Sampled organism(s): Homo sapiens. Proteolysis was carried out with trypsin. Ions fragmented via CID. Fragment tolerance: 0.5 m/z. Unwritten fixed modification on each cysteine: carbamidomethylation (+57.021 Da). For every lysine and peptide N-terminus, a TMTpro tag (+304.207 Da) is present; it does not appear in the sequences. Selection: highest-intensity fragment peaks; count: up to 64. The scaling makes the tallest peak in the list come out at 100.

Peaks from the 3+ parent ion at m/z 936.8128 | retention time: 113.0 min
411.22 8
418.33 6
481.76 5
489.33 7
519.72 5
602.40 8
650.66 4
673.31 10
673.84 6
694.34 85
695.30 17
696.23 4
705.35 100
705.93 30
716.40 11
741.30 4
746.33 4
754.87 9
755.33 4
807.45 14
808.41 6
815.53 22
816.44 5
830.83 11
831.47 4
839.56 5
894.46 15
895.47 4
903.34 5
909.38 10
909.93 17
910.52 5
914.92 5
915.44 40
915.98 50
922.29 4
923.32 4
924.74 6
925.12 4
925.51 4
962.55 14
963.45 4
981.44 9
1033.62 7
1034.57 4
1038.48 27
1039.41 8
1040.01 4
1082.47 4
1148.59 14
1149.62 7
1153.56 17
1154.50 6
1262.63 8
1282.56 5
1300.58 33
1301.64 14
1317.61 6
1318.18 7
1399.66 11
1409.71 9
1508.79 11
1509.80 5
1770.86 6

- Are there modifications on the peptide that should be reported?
  Yes, record oxidation on M6.

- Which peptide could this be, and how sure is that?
  LALNVM(ox)ADNFVFDGSSLPADVHR
Est. probability: 99%

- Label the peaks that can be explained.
  411.22 (y3); 418.33 (b1); 489.33 (b2); 519.72 (y10^2); 602.40 (b3); 650.66 (y12^2); 694.34 (y6); 695.30 (y6 iso1); 705.35 (b10^2); 716.40 (b4); 754.87 (b11^2); 807.45 (y7); 808.41 (y7 iso1); 815.53 (b5); 816.44 (b5 iso1); 830.83 (y15^2); 894.46 (y8); 895.47 (y8 iso1); 962.55 (b6); 981.44 (y9); 1033.62 (b7); 1034.57 (b7 iso1); 1038.48 (y10); 1039.41 (y10 iso1); 1148.59 (b8); 1149.62 (b8 iso1); 1153.56 (y11); 1154.50 (y11 iso1); 1262.63 (b9); 1282.56 (y12-18); 1300.58 (y12); 1301.64 (y12 iso1); 1317.61 (b22^2); 1399.66 (y13); 1409.71 (b10); 1508.79 (b11); 1509.80 (b11 iso1); 1770.86 (b13)

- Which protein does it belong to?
  Lipid scramblase CLPTM1L (CLPTM1L, Q96KA5), residues 174 to 196.

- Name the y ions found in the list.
  y3, y6, y7, y8, y9, y10, y11, y12, y13 and y15.

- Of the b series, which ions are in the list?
  b1, b2, b3, b4, b5, b6, b7, b8, b9, b10, b11, b13 and b22.

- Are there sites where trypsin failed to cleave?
  It has none.